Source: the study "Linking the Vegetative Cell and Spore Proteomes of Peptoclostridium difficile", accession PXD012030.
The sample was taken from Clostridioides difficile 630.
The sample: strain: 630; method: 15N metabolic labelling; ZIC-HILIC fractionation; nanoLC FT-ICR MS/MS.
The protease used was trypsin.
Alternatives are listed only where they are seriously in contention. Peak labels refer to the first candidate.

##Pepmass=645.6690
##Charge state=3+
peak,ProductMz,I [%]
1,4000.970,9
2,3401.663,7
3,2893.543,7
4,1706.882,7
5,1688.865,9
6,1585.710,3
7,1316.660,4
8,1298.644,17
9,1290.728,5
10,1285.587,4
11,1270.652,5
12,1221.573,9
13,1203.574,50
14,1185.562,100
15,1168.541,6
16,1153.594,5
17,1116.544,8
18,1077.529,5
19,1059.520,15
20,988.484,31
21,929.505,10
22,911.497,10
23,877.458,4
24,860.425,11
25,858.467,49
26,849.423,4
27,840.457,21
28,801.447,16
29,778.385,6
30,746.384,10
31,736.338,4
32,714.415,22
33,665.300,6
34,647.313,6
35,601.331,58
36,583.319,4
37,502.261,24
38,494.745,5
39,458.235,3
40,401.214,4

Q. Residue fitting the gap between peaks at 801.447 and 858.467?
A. The two peaks differ by 57.020; this matches glycine (G), residue mass 57.021.

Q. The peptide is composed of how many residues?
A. A total of 18 residues.

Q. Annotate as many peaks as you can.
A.
401.214: y3 +PER
502.261: y4 +T
601.331: y5 +V
714.415: y6 +L
801.447: y7 +S
858.467: y8 +G
929.505: y9 +A
1706.882: y16
1077.529: b10
583.319: y5-H2O
840.457: y8-H2O
911.497: y9-H2O
1153.594: y11-H2O
1688.865: y16-H2O
647.313: b6-H2O
746.384: b7-H2O
860.425: b8-H2O
988.484: b9-H2O
494.745: b9-H2O 2+
1059.520: b10-H2O
1116.544: b11-H2O
1203.574: b12-H2O
1316.660: b13-H2O

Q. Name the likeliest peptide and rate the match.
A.
1. EVLGEHVNQAGSLVTPER (prob. 0.99)

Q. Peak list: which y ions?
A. y3, y4, y5, y6, y7, y8, y9 and y16.

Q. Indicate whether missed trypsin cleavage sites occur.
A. Missed cleavages: none.

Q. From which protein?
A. Alanine--tRNA ligase (alaS, Q18BE7), residues 578 to 595.